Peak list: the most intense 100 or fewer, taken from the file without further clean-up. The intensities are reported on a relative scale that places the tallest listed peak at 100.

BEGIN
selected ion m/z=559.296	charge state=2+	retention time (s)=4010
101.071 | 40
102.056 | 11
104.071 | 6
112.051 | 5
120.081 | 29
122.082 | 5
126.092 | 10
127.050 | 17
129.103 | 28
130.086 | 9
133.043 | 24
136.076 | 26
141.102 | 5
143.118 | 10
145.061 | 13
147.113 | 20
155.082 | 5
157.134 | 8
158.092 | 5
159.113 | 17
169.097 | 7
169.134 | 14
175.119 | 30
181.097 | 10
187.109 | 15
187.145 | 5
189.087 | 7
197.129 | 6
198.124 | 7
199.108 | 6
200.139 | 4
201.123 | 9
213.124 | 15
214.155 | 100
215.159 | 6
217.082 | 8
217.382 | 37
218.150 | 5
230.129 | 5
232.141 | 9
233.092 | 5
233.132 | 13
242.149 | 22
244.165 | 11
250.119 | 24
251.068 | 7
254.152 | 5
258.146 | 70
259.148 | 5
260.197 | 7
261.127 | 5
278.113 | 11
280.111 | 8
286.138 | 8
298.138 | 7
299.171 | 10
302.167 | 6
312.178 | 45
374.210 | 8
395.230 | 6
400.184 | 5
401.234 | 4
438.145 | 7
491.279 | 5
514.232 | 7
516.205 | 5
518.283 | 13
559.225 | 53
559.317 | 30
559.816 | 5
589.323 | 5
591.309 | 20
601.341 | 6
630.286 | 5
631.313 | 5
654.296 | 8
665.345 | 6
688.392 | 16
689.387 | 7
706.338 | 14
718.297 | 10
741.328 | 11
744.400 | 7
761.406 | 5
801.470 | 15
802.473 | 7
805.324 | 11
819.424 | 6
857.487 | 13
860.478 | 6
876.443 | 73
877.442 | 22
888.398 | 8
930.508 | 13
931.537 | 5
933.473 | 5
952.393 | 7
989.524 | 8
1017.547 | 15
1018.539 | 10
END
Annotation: none made
Proposed peptide: none found

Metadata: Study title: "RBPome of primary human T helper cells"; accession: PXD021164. Sample origin: Homo sapiens. The study maps RNA-binding proteins (the RBPome) of primary T helper cells by UV crosslinking followed by oligo-dT RNA interactome capture and orthogonal organic phase separation. This human RNA interactome capture subset compares UV-crosslinked with non-crosslinked CD4+ T cell blasts cultured under TH0 conditions from separate donors, plus one induced regulatory T cell sample. The proteins underwent trypsin digestion. MS instrument: Q Exactive HF | fragmentation: HCD.